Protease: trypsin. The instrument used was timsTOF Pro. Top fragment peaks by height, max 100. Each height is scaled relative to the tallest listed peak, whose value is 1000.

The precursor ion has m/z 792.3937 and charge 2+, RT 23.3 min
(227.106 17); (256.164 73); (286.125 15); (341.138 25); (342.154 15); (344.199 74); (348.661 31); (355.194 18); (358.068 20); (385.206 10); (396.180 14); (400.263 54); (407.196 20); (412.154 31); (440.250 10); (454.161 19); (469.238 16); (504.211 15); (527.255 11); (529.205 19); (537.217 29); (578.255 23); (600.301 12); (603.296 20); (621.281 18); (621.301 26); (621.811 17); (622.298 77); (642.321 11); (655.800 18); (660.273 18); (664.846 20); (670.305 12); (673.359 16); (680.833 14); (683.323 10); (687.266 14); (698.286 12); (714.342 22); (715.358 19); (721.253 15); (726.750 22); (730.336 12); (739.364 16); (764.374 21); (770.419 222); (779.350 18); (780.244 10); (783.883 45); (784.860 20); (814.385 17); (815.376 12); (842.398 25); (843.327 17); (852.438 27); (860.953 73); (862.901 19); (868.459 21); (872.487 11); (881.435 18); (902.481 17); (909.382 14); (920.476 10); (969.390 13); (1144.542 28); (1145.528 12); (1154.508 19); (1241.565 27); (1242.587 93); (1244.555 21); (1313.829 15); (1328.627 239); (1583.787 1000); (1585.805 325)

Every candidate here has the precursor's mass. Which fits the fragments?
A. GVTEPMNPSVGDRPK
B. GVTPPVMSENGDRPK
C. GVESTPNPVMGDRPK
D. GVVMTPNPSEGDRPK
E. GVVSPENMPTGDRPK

E fits best. Counting the matched b and y ions gives 2 for A, 3 for B, 3 for C, 4 for D and 11 for E.

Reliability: 99%
Interpreted peaks: b3 (256.164); y3 (400.263); b5 (440.250); int. PTGDR (527.255); y11++ (621.301); y12-H2O++ (655.800); y6 (673.359); b7 (683.323); y13++ (714.342); y7 (770.419); p-NH3++ (783.883); b8 (814.385); y10 (1144.542); y12 (1328.627); p (1583.787)